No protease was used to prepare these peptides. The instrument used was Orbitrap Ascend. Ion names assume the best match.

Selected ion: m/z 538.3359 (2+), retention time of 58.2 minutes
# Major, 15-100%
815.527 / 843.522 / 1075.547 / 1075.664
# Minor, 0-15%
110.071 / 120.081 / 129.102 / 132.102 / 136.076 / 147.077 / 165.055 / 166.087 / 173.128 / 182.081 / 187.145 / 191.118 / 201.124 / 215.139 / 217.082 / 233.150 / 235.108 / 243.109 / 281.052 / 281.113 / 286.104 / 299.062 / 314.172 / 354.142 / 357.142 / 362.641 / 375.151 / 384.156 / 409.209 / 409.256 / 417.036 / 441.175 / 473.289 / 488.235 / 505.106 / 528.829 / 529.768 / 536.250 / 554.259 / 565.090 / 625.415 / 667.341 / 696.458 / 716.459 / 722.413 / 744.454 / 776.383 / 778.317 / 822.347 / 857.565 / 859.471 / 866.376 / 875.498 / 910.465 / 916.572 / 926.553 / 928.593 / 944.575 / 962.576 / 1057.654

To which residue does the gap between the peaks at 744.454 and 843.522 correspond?
Observed 99.068, residue mass 99.068, matched to valine (V).

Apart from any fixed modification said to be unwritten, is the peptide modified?
Nope.

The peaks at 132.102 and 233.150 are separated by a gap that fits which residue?
The gap is 101.048, which matches threonine (T), residue mass 101.048.

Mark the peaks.
132.102 y1
233.150 y2
857.565 y7
928.593 y8
744.454 b6
843.522 b7
944.575 b8
215.139 y2-H2O
926.553 b8-H2O
191.118 a2
716.459 a6
815.527 a7
916.572 a8
1075.664 p
120.081 imm. F

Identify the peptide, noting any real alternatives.
FAKRQLVTL
Certainty: 99%
Looks chimeric with: SEHSIIKDF (2+, m/z 538.28): y1 166.087, b2 217.082, y2 281.113, b3 354.142, y3 409.209, b4 441.175, b5 554.259, b6 667.341, y6 722.413, y7 859.471, b8 910.465